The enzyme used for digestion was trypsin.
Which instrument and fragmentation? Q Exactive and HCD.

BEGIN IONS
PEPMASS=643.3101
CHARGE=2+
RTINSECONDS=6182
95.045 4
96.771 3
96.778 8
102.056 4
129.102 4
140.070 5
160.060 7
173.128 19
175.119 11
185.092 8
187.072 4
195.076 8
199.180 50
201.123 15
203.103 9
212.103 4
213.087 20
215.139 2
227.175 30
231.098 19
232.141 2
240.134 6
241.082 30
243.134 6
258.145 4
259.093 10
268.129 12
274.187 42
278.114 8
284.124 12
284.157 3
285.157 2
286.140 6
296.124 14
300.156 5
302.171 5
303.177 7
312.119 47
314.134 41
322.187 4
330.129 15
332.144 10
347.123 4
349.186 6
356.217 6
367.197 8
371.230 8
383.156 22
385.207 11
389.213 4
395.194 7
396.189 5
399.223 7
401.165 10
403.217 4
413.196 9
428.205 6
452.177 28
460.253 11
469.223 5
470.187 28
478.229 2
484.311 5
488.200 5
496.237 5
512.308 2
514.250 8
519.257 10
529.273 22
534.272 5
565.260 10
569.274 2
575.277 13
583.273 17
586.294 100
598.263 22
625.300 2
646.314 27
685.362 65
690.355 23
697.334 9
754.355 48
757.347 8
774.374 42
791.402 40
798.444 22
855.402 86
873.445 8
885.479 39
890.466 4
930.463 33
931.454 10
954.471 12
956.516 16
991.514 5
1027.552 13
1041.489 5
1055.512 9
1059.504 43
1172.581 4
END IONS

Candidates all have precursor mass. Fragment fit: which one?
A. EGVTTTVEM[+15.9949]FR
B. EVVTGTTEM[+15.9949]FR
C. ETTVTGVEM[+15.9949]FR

Candidate C.

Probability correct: 99%
Labelled peaks:
mz,ion
102.056,a(1)
175.119,y(1)
203.103,a(2)
213.087,b(2)-18
231.098,b(2)
240.134,internal VTG-18
258.145,internal VTG
268.129,internal GVE-18
284.157,internal TTV-18
286.140,internal GVE
302.171,internal TTV
314.134,b(3)-18
322.187,y(2)
332.144,b(3)
403.217,internal TTVT
428.205,y(7)^2
469.223,y(3)
514.250,b(5)-18
519.257,y(9)-18^2
534.272,y(4)-64
598.263,y(4)
690.355,y(6)-64
697.334,y(5)
754.355,y(6)
791.402,y(7)-64
855.402,y(7)
890.466,y(8)-64
954.471,y(8)
991.514,y(9)-64
1055.512,y(9)